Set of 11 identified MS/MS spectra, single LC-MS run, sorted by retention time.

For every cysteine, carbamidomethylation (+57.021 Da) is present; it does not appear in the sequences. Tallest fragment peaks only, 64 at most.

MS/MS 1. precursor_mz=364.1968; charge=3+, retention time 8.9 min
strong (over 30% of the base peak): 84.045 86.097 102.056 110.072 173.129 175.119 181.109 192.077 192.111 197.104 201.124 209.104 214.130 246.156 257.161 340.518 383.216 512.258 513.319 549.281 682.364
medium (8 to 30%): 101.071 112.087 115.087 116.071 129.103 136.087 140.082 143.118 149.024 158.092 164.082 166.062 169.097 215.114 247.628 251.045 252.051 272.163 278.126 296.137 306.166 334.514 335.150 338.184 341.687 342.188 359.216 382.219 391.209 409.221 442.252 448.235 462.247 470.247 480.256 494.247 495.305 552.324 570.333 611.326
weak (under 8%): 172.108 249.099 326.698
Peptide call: AHSIAVEHAR
Match confidence: near certain
Bonds covered: 9 of 9; Source protein: Medium-chain Acyl-CoA dehydrogenase (FRAAL4769, Q0RGH7)
Fragment ions: 173.129 (SI-28 internal), 209.104 (b2), 110.072 (imm H), 175.119 (y1), 682.364 (y6), 383.216 (y3), 512.258 (y4), 84.045 (imm E-18), 181.109 (a2), 192.111 (y3^2), 102.056 (imm E), 246.156 (y2), 201.124 (SI internal), 86.097 (imm L/I), 340.518 (y9^3), 611.326 (y5), 409.221 (b4), 480.256 (b5), 247.628 (y4-18^2), 158.092 (y1-17), 112.087 (imm R-17), 341.687 (y6^2), 296.137 (b3), 272.163 (SIA internal), 494.247 (y4-18), 391.209 (b4-18), 462.247 (b5-18), 338.184 (HSI internal), 278.126 (b3-18), 306.166 (y5^2)
Likely interfering peptide: GRPAIGR, 2+, precursor 363.72. Ions: 214.130 (b2), 382.219 (b4), 495.305 (b5), 513.319 (y5), 552.324 (b6)

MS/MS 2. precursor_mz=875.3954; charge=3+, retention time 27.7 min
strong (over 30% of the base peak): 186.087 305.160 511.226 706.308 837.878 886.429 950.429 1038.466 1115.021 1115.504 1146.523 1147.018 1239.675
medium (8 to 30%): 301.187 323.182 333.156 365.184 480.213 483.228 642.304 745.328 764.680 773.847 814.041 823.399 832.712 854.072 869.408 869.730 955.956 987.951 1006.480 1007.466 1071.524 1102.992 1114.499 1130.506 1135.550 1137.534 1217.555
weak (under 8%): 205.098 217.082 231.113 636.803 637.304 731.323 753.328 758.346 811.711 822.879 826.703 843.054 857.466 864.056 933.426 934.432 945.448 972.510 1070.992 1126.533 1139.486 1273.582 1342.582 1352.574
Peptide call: GAGFSETSDKEGWHGKPFPEDM[Oxidation]AK
Match confidence: near certain
Bonds covered: 15 of 23; Source protein: Transketolase (TK) (tktB, Q0RP63)
Fragment ions: 950.429 (y8), 305.160 (a4), 886.429 (y8-64), 706.308 (y6), 1147.018 (y20^2+i), 1146.523 (y20^2), 837.878 (b16^2), 1038.466 (y18^2), 186.087 (b3), 1135.550 (y10), 869.730 (precursor-17^3), 365.184 (y3), 987.951 (y17^2), 832.712 (y22^3), 773.847 (b15^2), 1130.506 (b21^2), 745.328 (b14^2), 1102.992 (y19^2), 869.408 (precursor-18^3), 323.182 (HGK internal), 1006.480 (y18-64^2), 955.956 (y17-64^2), 301.187 (y3-64), 333.156 (b4), 480.213 (y4), 637.304 (y11^2+i), 1352.574 (b13), 758.346 (y13^2), 636.803 (y11^2), 217.082 (SE internal), 822.879 (y14^2), 205.098 (GF internal)

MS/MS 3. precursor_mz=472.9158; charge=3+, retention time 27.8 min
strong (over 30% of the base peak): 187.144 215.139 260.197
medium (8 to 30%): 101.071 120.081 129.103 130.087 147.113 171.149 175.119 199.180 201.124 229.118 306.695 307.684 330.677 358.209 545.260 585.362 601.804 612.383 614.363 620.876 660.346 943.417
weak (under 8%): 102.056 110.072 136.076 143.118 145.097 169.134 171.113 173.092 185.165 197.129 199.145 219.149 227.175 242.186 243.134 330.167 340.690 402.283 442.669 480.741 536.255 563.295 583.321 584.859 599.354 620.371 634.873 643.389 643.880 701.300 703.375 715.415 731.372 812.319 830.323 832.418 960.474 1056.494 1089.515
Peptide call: TLLEQEGRDDLK
Match confidence: near certain
Bonds covered: 7 of 11; Source protein: Core domain-containing protein (FRAAL5127, Q0RFH6)
Fragment ions: 187.144 (a2), 260.197 (y2), 215.139 (b2), 129.103 (y1-18), 147.113 (y1), 601.804 (y10^2), 130.087 (y1-17), 101.071 (imm Q), 545.260 (y9^2), 536.255 (y9-18^2), 480.741 (y8^2), 960.474 (y8), 832.418 (y7), 703.375 (y6), 102.056 (imm E), 242.186 (y2-18), 197.129 (b2-18), 1089.515 (y9)

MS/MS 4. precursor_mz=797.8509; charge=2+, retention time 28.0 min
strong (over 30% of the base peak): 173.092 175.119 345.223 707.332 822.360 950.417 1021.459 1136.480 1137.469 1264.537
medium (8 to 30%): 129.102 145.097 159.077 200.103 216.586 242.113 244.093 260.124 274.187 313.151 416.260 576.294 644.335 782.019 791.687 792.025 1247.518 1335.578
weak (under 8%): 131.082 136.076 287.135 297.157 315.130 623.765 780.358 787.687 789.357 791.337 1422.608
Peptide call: TASAQDAQDMCAAVR
Match confidence: near certain
Bonds covered: 13 of 14; Source protein: Triosephosphate isomerase (tpiA, Q0RH07)
Fragment ions: 1136.480 (y10), 950.417 (y8), 175.119 (y1), 1021.459 (y9), 822.360 (y7), 707.332 (y6), 173.092 (b2), 345.223 (y3), 1264.537 (y11), 242.113 (b3-18), 145.097 (a2), 313.151 (b4-18), 576.294 (y5), 260.124 (b3), 1247.518 (y11-17), 200.103 (AQ internal), 159.077 (AS internal), 1335.578 (y12), 416.260 (y4), 274.187 (y2), 244.093 (QD internal), 315.130 (AQD internal), 623.765 (y11-18^2), 287.135 (SAQ internal), 131.082 (AS-28 internal), 1422.608 (y13)

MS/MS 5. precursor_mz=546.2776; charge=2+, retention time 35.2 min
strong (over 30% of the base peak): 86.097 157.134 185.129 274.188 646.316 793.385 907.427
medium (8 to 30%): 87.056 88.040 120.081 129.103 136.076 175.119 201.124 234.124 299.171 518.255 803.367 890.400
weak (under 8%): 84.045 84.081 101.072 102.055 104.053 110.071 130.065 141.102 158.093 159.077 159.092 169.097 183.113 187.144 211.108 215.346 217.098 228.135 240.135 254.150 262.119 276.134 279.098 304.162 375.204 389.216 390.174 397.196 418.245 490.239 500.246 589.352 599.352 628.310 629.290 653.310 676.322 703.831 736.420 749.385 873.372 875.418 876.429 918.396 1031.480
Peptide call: ALNFQEDVR
Match confidence: near certain
Bonds covered: 7 of 8; Source protein: ABC transporter substrate-binding protein (FRAAL1144, Q0RRL1)
Fragment ions: 157.134 (a2), 274.188 (y2), 86.097 (imm L/I), 907.427 (y7), 185.129 (b2), 793.385 (y6), 646.316 (y5), 175.119 (y1), 234.124 (NF-28 internal), 120.081 (imm F), 299.171 (b3), 518.255 (y4), 890.400 (y7-17), 87.056 (imm N), 88.040 (imm D), 228.135 (LN internal), 629.290 (y5-17), 389.216 (y3), 262.119 (NF internal), 101.072 (imm Q), 628.310 (y5-18), 276.134 (FQ internal), 84.045 (imm E-18), 397.196 (y6^2), 375.204 (LNF internal), 102.055 (imm E), 158.093 (y1-17), 500.246 (y4-18)

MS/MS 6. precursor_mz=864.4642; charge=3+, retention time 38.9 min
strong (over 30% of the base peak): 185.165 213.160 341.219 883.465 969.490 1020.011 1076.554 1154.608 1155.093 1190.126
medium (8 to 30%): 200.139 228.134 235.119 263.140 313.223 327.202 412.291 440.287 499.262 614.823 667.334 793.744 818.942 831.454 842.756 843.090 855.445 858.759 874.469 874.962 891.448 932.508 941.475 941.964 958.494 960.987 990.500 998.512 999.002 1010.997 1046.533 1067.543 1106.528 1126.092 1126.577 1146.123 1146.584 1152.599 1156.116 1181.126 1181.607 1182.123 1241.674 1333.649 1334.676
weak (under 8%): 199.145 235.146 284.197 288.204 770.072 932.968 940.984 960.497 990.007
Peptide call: VLAGVITGDEPLSTRPVPAEERER
Match confidence: very likely
Bonds covered: 9 of 23; Source protein: ATP/GTP-binding protein (FRAAL2322, Q0RNB8)
Fragment ions: 1076.554 (y19^2), 1020.011 (y18^2), 883.465 (y15^2), 185.165 (a2), 969.490 (y17^2), 213.160 (b2), 1190.126 (y22^2), 341.219 (b4), 1154.608 (y21^2), 440.287 (b5), 818.942 (y14^2), 228.134 (AGV internal), 412.291 (a5), 313.223 (a4), 1181.607 (y22-17^2), 1067.543 (y19-18^2), 793.744 (y22^3), 1126.092 (y20^2), 284.197 (b3), 770.072 (y21^3), 940.984 (y16^2)

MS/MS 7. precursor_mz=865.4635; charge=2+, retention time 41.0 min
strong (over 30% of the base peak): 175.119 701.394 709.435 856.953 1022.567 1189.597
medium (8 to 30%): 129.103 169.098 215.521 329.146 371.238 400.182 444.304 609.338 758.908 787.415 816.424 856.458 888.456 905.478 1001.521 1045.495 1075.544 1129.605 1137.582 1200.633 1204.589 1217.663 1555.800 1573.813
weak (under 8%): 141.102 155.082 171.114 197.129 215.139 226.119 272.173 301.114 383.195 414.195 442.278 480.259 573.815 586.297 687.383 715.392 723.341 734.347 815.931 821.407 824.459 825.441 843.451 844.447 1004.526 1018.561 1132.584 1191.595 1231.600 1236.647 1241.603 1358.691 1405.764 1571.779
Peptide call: VNDALAQLTSSGELRR
Match confidence: near certain
Bonds covered: 10 of 15; Source protein: ABC transporter substrate-binding protein (FRAAL2382, Q0RN61)
Fragment ions: 701.394 (y13^2), 175.119 (y1), 856.953 (precursor-17^2), 856.458 (precursor-18^2), 400.182 (b4), 1200.633 (y11-17), 329.146 (b3), 888.456 (y8-17), 1555.800 (b15), 1129.605 (y10-17), 444.304 (y3), 609.338 (y11^2), 905.478 (y8), 758.908 (y14^2), 1217.663 (y11), 787.415 (y7-17), 301.114 (NDA internal), 573.815 (y10^2), 197.129 (LT-18 internal), 414.195 (NDAL internal), 815.931 (y15^2), 215.139 (LT internal), 1018.561 (y9), 825.441 (b8)

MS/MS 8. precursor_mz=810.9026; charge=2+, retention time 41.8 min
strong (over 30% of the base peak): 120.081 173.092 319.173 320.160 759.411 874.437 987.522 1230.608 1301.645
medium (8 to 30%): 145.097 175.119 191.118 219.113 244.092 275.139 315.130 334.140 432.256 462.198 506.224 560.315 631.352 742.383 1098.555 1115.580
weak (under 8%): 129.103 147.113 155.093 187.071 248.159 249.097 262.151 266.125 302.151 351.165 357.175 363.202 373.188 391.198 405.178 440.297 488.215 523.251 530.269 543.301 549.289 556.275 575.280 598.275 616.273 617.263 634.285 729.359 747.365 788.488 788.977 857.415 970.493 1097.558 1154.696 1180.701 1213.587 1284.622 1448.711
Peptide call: TAFADQIDQAQLGSR
Match confidence: near certain
Bonds covered: 13 of 14; Source protein: Type I-E CRISPR-associated protein Cas7/Cse4/CasC (FRAAL0455, Q0RTG8)
Fragment ions: 874.437 (y8), 120.081 (imm F), 987.522 (y9), 1230.608 (y11), 759.411 (y7), 320.160 (b3), 173.092 (b2), 319.173 (y3), 1301.645 (y12), 1115.580 (y10), 631.352 (y6), 432.256 (y4), 145.097 (a2), 560.315 (y5), 334.140 (FAD internal), 219.113 (AF internal), 1098.555 (y10-17), 175.119 (y1), 191.118 (AF-28 internal), 244.092 (DQ internal), 742.383 (y7-17), 506.224 (b5), 315.130 (ADQ internal), 462.198 (FADQ internal), 616.273 (b6-18), 391.198 (b4), 1448.711 (y13), 634.285 (b6), 488.215 (b5-18), 262.151 (y2), 857.415 (y8-17), 302.151 (b3-18), 747.365 (b7), 357.175 (DQI internal), 1213.587 (y11-17), 1284.622 (b12-18), 373.188 (b4-18), 549.289 (y10-18^2), 970.493 (y9-17), 617.263 (b6-17), 405.178 (AFAD internal), 187.071 (AD internal), 729.359 (b7-18), 363.202 (a4)

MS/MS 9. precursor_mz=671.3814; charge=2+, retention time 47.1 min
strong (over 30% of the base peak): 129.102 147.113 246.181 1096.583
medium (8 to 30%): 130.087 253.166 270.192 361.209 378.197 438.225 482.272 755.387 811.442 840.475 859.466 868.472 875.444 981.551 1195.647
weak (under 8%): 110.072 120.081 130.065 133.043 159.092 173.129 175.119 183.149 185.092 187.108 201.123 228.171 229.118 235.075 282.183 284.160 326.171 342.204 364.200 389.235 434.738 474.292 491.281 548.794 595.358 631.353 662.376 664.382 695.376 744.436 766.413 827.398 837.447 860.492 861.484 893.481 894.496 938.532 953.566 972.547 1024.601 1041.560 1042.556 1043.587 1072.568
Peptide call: LRPDLCILDVK
Match confidence: near certain
Bonds covered: 8 of 10; Source protein: Transcriptional regulatory protein PdtaR (FRAAL4619, Q0RGX5)
Fragment ions: 1096.583 (b9), 246.181 (y2), 147.113 (y1), 129.102 (y1-18), 253.166 (b2-17), 130.087 (y1-17), 868.472 (b7), 755.387 (b6), 482.272 (b4), 270.192 (b2), 361.209 (y3), 378.197 (b6^2), 1195.647 (b10), 981.551 (b8), 840.475 (a7), 1072.568 (y9), 228.171 (y2-18), 434.738 (b7^2), 595.358 (b5), 548.794 (b9^2), 474.292 (y4), 860.492 (y7), 229.118 (DL internal), 953.566 (a8), 201.123 (DL-28 internal), 342.204 (ILD internal), 491.281 (b8^2), 662.376 (precursor-18^2), 133.043 (imm C(cam)), 326.171 (PDL internal)

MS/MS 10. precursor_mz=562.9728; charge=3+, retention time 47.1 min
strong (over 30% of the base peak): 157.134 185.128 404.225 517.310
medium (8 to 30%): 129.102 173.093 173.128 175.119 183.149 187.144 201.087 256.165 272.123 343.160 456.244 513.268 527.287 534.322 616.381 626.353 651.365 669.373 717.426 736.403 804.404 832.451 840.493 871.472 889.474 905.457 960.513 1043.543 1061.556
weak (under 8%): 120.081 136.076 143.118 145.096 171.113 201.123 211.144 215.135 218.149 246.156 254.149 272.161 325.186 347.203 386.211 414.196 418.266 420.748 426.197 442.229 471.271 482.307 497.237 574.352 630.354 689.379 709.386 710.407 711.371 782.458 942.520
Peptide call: AIAEAAVTAGDTVIGTAR
Match confidence: near certain
Bonds covered: 15 of 17; Source protein: 3-ketoacyl-acyl carrier protein oxidoreductase (Partial match) (FRAAL3642, Q0RJM7)
Fragment ions: 517.310 (y5), 404.225 (y4), 157.134 (a2), 185.128 (b2), 889.474 (y9), 175.119 (y1), 616.381 (y6), 272.123 (AEA internal), 717.426 (y7), 201.087 (AE internal), 343.160 (AEAA internal), 527.287 (b6), 1061.556 (y11), 173.128 (VT-28 internal), 960.513 (y10), 256.165 (b3), 173.093 (TA internal), 626.353 (b7), 1043.543 (y11-18), 832.451 (y8), 456.244 (b5), 871.472 (y9-18), 347.203 (y3), 201.123 (VT internal), 145.096 (TA-28 internal), 171.113 (AV internal), 254.149 (AVT-18 internal), 709.386 (b8-18), 143.118 (AV-28 internal), 386.211 (y4-18), 272.161 (AVT internal), 246.156 (y2)

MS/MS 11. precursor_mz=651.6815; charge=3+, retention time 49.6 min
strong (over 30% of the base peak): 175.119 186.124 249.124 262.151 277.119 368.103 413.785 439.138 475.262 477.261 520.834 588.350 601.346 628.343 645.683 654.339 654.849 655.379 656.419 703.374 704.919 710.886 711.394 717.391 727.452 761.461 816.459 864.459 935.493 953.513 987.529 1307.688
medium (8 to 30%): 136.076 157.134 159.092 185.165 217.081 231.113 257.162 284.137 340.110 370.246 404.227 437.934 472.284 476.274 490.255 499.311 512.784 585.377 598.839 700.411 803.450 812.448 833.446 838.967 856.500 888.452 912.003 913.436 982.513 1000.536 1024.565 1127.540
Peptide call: EFAGKLPWAHLDIAGTAR
Match confidence: near certain
Bonds covered: 12 of 17; Source protein: Probable cytosol aminopeptidase (pepA, Q0RCV5)
Fragment ions: 654.339 (y12^2), 249.124 (a2), 703.374 (y7), 175.119 (y1), 816.459 (y8), 588.350 (y6), 953.513 (y9), 186.124 (GK internal), 477.261 (y9^2), 711.394 (y13^2+i), 277.119 (b2), 1307.688 (y12), 645.683 (precursor-18^3), 710.886 (y13^2), 628.343 (b6-18), 475.262 (y5), 1024.565 (y10), 838.967 (y16^2), 803.450 (y15^2), 370.246 (AGKL internal), 404.227 (y4), 159.092 (imm W), 982.513 (b9-18), 1000.536 (b9), 512.784 (y10^2), 257.162 (AGK internal)

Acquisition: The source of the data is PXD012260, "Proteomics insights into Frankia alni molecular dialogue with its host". Source species: Frankia alni ACN14a. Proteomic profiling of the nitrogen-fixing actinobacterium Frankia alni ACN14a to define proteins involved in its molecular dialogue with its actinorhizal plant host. Conditions of this sample: strain: ACN14a. Protease for the digest: trypsin. Note that the instrument was Q Exactive.